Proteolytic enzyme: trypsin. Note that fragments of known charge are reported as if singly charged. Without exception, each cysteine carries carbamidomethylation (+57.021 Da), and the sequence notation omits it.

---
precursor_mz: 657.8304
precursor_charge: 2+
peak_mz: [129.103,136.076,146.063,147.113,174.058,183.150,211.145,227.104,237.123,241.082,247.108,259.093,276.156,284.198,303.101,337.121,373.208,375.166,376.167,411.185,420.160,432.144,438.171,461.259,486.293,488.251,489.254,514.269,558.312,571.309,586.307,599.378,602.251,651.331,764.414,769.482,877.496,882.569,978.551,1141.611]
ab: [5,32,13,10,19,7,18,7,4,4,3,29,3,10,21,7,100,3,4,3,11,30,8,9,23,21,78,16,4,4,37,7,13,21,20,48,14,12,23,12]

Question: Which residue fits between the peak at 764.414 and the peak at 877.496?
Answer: Between the peaks lies a gap of 113.082, matching leucine or isoleucine (L/I), for which the residue mass is 113.084.

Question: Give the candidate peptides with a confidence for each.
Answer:
  (ac)-MYTLLHGFYK 99%

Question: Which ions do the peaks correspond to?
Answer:
136.076	imm(Y)
978.551	y8
651.331	y5
764.414	y6
174.058	b1
514.269	y4
877.496	y7
146.063	a1
1141.611	y9
420.160	b3-H2O
147.113	y1
438.171	b3
337.121	b2
129.103	y1-H2O
571.309	y9 2+

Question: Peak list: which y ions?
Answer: y1, y4, y5, y6, y7, y8 and y9.

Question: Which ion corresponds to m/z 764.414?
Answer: The m/z 764.414 peak is y6, meaning the last 6 residues (LHGFYK), charge 1+.

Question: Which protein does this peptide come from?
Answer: ADP-ribosylation factor-related protein 1 (LOC118267057, A0A2H1WD19, Spodoptera frugiperda), residues 1 to 10.

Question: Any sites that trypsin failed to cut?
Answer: Count: 0.